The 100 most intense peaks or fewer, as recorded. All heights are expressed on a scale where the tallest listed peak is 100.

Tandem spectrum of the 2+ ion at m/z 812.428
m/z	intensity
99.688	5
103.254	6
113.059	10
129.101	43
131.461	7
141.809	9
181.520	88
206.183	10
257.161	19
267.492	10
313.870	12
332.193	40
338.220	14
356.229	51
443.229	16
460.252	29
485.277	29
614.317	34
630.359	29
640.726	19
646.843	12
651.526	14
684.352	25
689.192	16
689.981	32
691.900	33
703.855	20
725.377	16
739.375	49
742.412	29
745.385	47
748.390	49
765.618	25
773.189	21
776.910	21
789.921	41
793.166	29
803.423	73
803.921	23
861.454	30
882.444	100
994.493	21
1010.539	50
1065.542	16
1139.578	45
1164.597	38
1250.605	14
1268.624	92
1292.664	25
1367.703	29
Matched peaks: {"332.193": "y4", "460.252": "y5 +Q", "630.359": "y7 +AV", "745.385": "y8 +D", "882.444": "y9 +H", "1010.539": "y10 +K", "1139.578": "y11 +E", "1268.624": "y12 +E", "1367.703": "y13 +V", "684.352": "y13^2", "748.390": "y14^2 +K", "776.910": "y15^2 +G", "257.161": "b3 +AGK", "356.229": "b4 +V", "485.277": "b5 +E", "614.317": "b6 +E", "742.412": "b7 +K", "994.493": "b9 +HD", "1065.542": "b10 +A", "1164.597": "b11 +V", "1292.664": "b12 +Q", "703.855": "b14^2 +GG", "739.375": "b15^2 +A", "129.101": "y1-H2O", "443.229": "y5-NH3", "1250.605": "y12-H2O", "338.220": "b4-H2O", "725.377": "b7-NH3", "861.454": "b8-H2O", "803.423": "parent-H2O^2", "803.921": "parent-H2O^2 iso1"}
Best hit: AGKVEEKHDAVQGGAK
Probability correct: 99%
PTMs: none | Molecular formula: C68H114N22O24 | Calculated mass: 1622.8376 Da | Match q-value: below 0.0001 | Protein: Regulator of chromosome condensation RCC1 (TGME49_213900, A0A125YSM6) | Residues: 885-900 | Taxon: Toxoplasma gondii | Observed mass: 1622.841 Da | Residues whose order the peaks leave open: none

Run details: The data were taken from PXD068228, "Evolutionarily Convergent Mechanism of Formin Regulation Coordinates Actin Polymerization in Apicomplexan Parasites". Sampled organism(s): Toxoplasma gondii ME49. Experimental condition: strain: ME49; extract: in-gel tryptic digest. Proteolytic enzyme: trypsin. Mass spectrometer used: Orbitrap Eclipse.